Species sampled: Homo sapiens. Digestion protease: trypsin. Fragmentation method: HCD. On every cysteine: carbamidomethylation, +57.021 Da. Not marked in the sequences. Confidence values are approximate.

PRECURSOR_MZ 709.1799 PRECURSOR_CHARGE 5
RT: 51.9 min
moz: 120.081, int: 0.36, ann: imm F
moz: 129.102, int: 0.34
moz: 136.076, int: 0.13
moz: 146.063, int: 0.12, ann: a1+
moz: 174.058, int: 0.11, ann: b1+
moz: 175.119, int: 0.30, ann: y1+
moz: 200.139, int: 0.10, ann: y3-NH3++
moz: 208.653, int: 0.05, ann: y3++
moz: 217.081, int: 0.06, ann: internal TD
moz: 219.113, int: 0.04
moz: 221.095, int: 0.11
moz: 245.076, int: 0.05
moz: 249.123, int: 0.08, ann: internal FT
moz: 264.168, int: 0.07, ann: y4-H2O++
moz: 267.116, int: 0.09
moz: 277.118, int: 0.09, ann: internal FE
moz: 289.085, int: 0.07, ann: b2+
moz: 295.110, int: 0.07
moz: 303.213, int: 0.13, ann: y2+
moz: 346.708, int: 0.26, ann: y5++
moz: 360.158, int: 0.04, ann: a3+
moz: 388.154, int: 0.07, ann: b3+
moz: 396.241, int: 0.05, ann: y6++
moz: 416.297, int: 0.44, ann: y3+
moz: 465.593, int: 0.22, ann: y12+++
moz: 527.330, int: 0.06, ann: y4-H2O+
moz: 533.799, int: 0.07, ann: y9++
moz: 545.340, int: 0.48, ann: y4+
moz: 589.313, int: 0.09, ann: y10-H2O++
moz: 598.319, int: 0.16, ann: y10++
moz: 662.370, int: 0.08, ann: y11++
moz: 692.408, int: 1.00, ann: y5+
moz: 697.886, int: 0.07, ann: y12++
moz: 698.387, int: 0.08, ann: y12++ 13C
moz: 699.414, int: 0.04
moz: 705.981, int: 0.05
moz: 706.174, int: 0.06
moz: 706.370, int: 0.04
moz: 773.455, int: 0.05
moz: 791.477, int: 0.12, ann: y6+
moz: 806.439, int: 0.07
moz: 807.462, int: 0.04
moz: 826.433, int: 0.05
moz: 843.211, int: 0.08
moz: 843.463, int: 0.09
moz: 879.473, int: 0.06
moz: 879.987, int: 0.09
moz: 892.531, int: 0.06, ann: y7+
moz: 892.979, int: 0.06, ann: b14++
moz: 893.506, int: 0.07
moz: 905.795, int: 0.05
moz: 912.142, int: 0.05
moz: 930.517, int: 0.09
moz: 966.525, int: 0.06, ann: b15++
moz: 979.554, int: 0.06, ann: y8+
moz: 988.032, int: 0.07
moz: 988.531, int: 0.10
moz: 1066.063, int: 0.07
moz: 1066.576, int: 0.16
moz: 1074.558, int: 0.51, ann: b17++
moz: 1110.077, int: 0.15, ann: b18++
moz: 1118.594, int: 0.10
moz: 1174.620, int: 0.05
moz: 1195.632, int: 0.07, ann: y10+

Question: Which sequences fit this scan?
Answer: (+42.01)-MDVFLMIRRHKTTIFTDAKESSTVFELKR [99%]

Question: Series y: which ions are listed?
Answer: y1, y2, y3, y4, y5, y6, y7, y8, y9, y10, y11 and y12.

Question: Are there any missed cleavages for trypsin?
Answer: The missed-cleavage count is 5, with no cut after R8, R9, K11, K19 and K28.